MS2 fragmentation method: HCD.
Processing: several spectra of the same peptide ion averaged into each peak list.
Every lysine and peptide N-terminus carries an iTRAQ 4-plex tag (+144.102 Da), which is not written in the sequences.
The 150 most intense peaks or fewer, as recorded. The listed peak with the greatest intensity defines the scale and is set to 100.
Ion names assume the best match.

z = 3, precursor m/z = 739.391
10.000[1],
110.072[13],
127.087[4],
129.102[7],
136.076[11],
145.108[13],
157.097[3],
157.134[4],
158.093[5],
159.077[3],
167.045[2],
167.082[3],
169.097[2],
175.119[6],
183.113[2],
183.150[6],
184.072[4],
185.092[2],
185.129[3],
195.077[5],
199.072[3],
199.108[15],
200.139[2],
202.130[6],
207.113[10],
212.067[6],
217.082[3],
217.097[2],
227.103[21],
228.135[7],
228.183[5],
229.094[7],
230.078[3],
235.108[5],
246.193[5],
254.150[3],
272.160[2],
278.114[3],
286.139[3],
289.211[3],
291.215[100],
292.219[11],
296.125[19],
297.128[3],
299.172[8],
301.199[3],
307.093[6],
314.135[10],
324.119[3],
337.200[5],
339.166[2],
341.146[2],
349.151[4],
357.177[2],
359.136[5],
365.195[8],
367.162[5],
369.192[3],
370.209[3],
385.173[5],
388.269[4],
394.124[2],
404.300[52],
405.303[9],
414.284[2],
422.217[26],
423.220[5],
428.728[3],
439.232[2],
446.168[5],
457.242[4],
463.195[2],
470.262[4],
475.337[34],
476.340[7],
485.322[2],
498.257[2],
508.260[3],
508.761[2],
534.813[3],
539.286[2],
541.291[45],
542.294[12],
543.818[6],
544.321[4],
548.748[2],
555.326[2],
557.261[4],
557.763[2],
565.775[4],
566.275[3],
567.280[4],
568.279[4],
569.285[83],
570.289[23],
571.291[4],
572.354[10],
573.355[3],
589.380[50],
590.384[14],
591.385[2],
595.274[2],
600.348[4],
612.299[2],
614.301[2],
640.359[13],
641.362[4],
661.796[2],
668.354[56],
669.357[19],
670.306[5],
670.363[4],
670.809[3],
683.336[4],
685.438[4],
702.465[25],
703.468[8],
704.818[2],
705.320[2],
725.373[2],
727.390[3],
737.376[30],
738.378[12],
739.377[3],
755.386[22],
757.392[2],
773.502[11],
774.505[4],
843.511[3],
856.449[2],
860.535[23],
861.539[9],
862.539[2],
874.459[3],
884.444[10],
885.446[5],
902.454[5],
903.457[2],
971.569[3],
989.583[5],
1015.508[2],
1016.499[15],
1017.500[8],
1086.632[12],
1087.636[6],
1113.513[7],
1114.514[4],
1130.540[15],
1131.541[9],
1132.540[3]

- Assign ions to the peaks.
  291.215 is y1, 569.285 is b4, 668.354 is b5, 404.300 is y2, 589.380 is y4, 541.291 is a4, 475.337 is y3, 737.376 is b6-18, 422.217 is b3, 702.465 is y5, 570.289 is b4 M+1, 860.535 is y7, 755.386 is b6, 227.103 is internal PE, 669.357 is b5 M+1, 296.125 is internal PES-18, 1016.499 is b8, 199.108 is internal PE-28, 1130.540 is b9, 590.384 is y4 M+1, 145.108 is whole tag, 640.359 is a5, 738.378 is b6-18 M+1, 542.294 is a4 M+1, 1086.632 is y9, 773.502 is y6, 136.076 is Y immonium, 292.219 is y1 M+1, 572.354 is y4-17, 314.135 is internal PES, 207.113 is internal SF-28, 884.444 is b7-18, 1131.541 is b9 M+1, 861.539 is y7 M+1, 405.303 is y2 M+1, 365.195 is b2, 1017.500 is b8 M+1, 703.468 is y5 M+1, 299.172 is internal ALN, 476.340 is y3 M+1, 228.135 is internal LN, 229.094 is internal NN, 1113.513 is b9-17, 1087.636 is y9 M+1, 202.130 is b1, 543.818 is y9^2, 989.583 is y8, 385.173 is internal PESA, 235.108 is internal SF, 423.220 is b3 M+1, 902.454 is b7, 885.446 is b7-18 M+1, 337.200 is a2, 544.321 is y9^2 M+1, 641.362 is a5 M+1, 774.505 is y6 M+1, 1114.514 is b9-17 M+1, 349.151 is internal SFN, 571.291 is b4 M+2, 670.363 is b5 M+2, 685.438 is y5-17, 157.134 is internal AL-28, 185.129 is internal AL, 727.390 is a6, 1132.540 is b9 M+2, 534.813 is y9-18^2, 254.150 is internal SAL-18, 573.355 is y4-17 M+1, 217.082 is internal ES, 874.459 is a7, 199.072 is internal ES-18, 370.209 is internal ALNA, 843.511 is y7-17, 971.569 is y8-18, 159.077 is internal SA, 739.377 is b6-18 M+2, 297.128 is internal PES-18 M+1, 862.539 is y7 M+2, 591.385 is y4 M+2, 903.457 is b7 M+1, 272.160 is internal SAL, 498.257 is internal PESAL, 612.299 is internal PESALN, 341.146 is internal NPE, 217.097 is internal SF-18, 463.195 is internal SFNN, 200.139 is internal LN-28

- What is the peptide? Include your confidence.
  GYGFVSFNNPESALNAIK [0.99]

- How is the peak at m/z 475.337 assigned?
  m/z 475.337: y3, the last 3 residues (AIK), charge 1+.

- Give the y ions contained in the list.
  y1, y2, y3, y4, y5, y6, y7, y8 and y9.